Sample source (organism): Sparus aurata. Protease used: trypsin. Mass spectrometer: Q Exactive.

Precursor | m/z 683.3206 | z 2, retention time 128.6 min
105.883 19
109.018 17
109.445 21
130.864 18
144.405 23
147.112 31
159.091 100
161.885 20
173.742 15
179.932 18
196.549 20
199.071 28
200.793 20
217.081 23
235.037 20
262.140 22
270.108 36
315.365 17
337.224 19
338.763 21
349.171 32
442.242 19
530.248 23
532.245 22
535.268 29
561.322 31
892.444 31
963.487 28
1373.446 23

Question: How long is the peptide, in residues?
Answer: The peptide has 12 residues.

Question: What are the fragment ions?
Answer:
mz,ion
147.112,y(1)
262.140,y(2)
561.322,y(5)
892.444,y(8)
963.487,y(9)
217.081,b(2)
199.071,b(2)-H2O
159.091,W immonium

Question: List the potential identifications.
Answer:
#1 DTWAAMESLVDK (0.99)